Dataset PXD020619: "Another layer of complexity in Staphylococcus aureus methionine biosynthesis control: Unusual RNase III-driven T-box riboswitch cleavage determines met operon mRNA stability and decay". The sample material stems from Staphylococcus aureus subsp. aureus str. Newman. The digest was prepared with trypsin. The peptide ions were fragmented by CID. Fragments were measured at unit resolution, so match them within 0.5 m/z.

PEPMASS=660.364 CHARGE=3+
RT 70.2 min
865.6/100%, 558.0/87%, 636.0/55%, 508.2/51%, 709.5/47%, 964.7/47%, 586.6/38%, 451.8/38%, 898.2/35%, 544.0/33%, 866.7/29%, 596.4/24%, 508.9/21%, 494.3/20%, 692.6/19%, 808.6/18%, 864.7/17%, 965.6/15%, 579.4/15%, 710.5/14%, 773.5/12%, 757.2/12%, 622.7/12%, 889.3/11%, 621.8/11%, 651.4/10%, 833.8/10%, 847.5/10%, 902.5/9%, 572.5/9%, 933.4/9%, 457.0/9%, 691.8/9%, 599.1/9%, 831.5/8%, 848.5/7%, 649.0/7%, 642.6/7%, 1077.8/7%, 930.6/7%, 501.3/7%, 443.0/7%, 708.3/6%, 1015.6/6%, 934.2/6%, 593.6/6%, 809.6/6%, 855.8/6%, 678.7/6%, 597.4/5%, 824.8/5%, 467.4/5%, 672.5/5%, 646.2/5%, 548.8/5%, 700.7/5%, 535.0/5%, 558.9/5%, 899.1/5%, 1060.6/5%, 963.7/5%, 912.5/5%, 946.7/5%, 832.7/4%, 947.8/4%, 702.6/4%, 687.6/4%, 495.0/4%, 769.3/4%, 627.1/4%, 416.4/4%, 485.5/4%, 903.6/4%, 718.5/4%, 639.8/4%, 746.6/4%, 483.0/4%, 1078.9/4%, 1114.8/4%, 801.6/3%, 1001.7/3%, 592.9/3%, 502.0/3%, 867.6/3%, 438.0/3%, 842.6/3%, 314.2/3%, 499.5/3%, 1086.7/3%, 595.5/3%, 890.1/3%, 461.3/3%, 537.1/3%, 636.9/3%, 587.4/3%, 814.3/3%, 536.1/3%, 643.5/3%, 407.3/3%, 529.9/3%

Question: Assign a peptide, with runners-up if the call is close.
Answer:
  LAEEK(+8.01)GHEIVGVIENTPK(+8.01) (0.99)

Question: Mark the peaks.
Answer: 314.2 b3 | 451.8 b8^2 | 508.2 b9^2 | 558.0 b10^2 | 579.4 b5 | 586.6 b11^2 | 596.4 y5 | 597.4 y5 13C | 599.1 y16^3 | 622.7 y17^3 | 636.0 b12^2 | 672.5 y12^2 | 692.6 b13^2 | 709.5 y6 | 710.5 y6 13C | 757.2 b14^2 | 773.5 b7 | 808.6 y7 | 809.6 y7 13C | 833.8 y15^2 | 847.5 y8-18 | 864.7 b16^2 | 865.6 y8 | 866.7 y8 13C | 898.2 y16^2 | 902.5 b8 | 903.6 b8 13C | 933.4 y17^2 | 964.7 y9 | 965.6 y9 13C | 1015.6 b9 | 1077.8 y10 | 1078.9 y10 13C

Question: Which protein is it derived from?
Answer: 4-hydroxy-tetrahydrodipicolinate reductase (dapB, A6QGU7), residues 18 to 35.